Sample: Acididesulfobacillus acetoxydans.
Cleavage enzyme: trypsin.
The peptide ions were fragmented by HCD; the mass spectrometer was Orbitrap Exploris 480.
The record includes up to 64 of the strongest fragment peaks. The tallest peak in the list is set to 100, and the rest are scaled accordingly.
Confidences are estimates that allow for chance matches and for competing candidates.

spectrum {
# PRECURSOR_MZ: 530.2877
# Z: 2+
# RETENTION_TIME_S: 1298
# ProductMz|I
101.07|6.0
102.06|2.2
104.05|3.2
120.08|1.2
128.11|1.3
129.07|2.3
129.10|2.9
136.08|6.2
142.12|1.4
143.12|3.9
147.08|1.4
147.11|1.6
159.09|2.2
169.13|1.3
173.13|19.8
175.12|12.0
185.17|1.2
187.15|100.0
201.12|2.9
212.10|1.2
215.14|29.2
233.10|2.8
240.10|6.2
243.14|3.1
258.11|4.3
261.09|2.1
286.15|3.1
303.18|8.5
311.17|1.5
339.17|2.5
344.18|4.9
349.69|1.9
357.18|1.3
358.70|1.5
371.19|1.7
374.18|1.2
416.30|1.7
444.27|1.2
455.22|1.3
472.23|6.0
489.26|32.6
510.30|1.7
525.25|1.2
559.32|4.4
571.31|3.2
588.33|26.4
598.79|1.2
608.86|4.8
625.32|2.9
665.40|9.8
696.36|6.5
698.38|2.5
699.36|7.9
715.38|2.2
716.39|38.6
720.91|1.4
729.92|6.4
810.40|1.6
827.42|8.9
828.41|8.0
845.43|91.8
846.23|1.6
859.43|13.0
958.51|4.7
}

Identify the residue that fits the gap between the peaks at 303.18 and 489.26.
The observed gap, 186.08, agrees with the residue mass of tryptophan (W), 186.08.

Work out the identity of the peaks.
{"175.12": "y1 +R", "303.18": "y2 +Q", "489.26": "y3 +W", "588.33": "y4 +V", "716.39": "y5 +Q", "358.70": "y5 2+", "845.43": "y6 +E", "958.51": "y7 +L", "215.14": "b2 +TL", "344.18": "b3 +E", "571.31": "b5 +QV", "286.15": "y2-NH3", "699.36": "y5-NH3", "827.42": "y6-H2O", "828.41": "y6-NH3", "455.22": "b4-NH3", "187.15": "a2", "240.10": "int(EQ-H2O)", "243.14": "int(LE)", "258.11": "int(EQ)", "339.17": "int(EQV-H2O)", "357.18": "int(EQV)", "371.19": "int(LEQ)", "101.07": "imm. Q", "102.06": "imm. E", "159.09": "imm. W"}

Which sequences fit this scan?
TLEQVWQR
Estimated confidence: 0.99
Lower-ranked matches: none

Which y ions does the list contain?
y1, y2, y3, y4, y5, y6 and y7.

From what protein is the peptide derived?
GTP cyclohydrolase 1 type 2 homolog (DEACI_4038, A0A8S0Y4T4), residues 261 to 268.